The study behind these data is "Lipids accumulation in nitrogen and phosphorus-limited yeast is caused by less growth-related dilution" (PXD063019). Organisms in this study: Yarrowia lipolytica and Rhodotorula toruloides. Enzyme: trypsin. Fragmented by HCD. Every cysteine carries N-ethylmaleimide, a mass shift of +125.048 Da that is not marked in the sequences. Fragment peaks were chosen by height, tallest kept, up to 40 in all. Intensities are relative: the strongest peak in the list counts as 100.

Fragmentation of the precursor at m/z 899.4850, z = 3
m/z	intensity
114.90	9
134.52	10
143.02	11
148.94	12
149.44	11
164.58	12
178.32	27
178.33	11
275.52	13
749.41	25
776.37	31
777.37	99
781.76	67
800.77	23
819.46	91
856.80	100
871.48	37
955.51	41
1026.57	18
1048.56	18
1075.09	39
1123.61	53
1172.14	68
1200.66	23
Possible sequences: {"GAPAGPPPPPQRHPLSLAPSAVPPMTR": "90%"}
Molecular formula: C121H194N36O32S | Calculated monoisotopic mass: 2695.4381 Da | Precursor mass error: -1.8 ppm | Explained intensity: 47% | Backbone bonds with an ion: 8 of 26 | Precursor neutral mass: 2695.433 Da | Residues whose order the peaks leave open: G1-A2, P3-A4, P9-R12, H13-A18, P19-V22, P23-R27
Fragment annotation: {"y25³⁺": 856.80, "b18²⁺": 871.48, "y9": 955.51, "y19²⁺": 1026.57, "b22²⁺": 1048.56, "y20²⁺": 1075.09, "b12": 1123.61, "y22²⁺": 1172.14, "y23²⁺": 1200.66}